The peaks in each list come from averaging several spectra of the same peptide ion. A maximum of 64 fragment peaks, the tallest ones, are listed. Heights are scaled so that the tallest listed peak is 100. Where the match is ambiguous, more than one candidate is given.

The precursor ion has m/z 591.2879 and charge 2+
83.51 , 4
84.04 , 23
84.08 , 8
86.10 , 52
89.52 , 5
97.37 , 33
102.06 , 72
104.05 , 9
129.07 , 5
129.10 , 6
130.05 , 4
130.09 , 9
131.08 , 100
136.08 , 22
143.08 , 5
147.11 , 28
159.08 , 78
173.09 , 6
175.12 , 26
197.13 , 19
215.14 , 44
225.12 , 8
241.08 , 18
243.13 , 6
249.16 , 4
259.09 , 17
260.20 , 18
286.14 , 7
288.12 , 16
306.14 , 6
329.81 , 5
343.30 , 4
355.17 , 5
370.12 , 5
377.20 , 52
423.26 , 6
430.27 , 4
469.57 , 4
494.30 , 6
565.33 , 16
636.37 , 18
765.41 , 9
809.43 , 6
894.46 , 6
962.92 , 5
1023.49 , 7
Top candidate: SAEEEAAAYIK [near certain, 99%]
Molecular formula: C51H80N12O20; Monoisotopic mass: 1180.5612 Da; Matched intensity: 67%; Cleavages seen: 9 of 10; Source protein: Succinate--CoA ligase [ADP-forming] subunit alpha (sucD, P0AGE9); Protein positions: 213-223; Order not fixed by the main ion series: S1-A2
Explained peaks: 147.11 [y1]; 260.20 [y2]; 423.26 [y3]; 494.30 [y4]; 565.33 [y5]; 636.37 [y6]; 765.41 [y7]; 894.46 [y8]; 1023.49 [y9]; 159.08 [b2]; 288.12 [b3]; 129.10 [y1-18]; 130.09 [y1-17]; 131.08 [a2]; 143.08 [int AA]; 241.08 [int EE-18]; 259.09 [int EE]; 306.14 [int AAY]; 84.04 [immonium E-18]; 84.08 [immonium K-17]; 86.10 [immonium L/I]; 102.06 [immonium E]; 136.08 [immonium Y]

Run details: Sample source (organism): Escherichia coli. Spectra were acquired by HCD fragmentation.